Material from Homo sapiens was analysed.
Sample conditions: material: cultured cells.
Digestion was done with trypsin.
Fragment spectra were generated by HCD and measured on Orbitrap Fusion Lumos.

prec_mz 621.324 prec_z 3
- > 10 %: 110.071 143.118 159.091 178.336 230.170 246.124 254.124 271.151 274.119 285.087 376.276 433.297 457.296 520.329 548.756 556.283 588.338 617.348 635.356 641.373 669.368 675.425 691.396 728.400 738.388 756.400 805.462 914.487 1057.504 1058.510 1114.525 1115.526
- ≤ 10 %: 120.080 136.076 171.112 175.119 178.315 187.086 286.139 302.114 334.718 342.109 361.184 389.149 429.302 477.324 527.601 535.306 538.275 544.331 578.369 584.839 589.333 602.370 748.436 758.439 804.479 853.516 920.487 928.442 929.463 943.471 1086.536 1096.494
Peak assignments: internal-GL-CO at 143.118 | imm(W) at 159.091 | internal-GL at 171.112 | tag ion at 230.170 | internal-SW-CO at 246.124 | b2-NH3 at 254.124 | b2 at 271.151 | internal-SW at 274.119 | internal-PTS at 286.139 | internal-WD at 302.114 | y1 at 376.276 | internal-SWD at 389.149 | y2 at 433.297 | y3 at 520.329 | b5-H2O at 538.275 | b5 at 556.283 | y4-H2O at 617.348 | y4 at 635.356 | a6 at 641.373 | b6 at 669.368 | a7 at 728.400 | b7-H2O at 738.388 | y5 at 748.436 | b7 at 756.400 | y6 at 805.462 | y7 at 920.487 | b9 at 1057.504 | b9 M+1 at 1058.510 | a10 at 1086.536 | b10 at 1114.525
Rank 1: NRPTSISWDGLDSGK(+229.16)
Posterior probability: 0.99
Bond coverage: 11 of 14; Order not shown by the fragments: N1-R2, P3-S5